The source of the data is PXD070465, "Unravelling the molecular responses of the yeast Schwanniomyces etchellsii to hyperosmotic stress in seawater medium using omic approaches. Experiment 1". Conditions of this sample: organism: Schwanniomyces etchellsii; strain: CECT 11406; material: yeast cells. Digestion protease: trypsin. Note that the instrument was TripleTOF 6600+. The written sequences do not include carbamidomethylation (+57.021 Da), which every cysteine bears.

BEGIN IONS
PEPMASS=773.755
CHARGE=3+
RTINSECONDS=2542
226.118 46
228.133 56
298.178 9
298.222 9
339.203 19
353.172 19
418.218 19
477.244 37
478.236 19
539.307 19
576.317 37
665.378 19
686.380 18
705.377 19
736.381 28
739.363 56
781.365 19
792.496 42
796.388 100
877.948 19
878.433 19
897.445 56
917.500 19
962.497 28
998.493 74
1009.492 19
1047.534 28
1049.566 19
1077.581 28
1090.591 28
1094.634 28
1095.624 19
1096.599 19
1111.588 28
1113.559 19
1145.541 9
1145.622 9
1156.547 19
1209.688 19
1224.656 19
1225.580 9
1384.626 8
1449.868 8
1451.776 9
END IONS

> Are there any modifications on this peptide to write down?
No reportable modification.

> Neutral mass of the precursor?
2318.243 Da, where the mass equals 3 times (m/z − 1.00728).

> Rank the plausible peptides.
INIPQILSDTIITTGYVTNSR
Est. probability: 0.99

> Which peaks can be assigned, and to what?
m/z 226.118: int PQ
m/z 228.133: b2
m/z 339.203: int IPQ
m/z 477.244: y4
m/z 576.317: y5
m/z 739.363: y6
m/z 792.496: b7
m/z 796.388: y7
m/z 897.445: y8
m/z 998.493: y9
m/z 1077.581: b10-H2O
m/z 1095.624: b10
m/z 1111.588: y10
m/z 1224.656: y11

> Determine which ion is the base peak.
m/z: 796.388 | Ion: y7 | Description: the last 7 residues (GYVTNSR), charge 1+

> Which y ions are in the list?
y4, y5, y6, y7, y8, y9, y10 and y11.

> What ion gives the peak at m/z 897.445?
The signal at m/z 897.445 corresponds to y8, namely the last 8 residues (TGYVTNSR), charge 1+.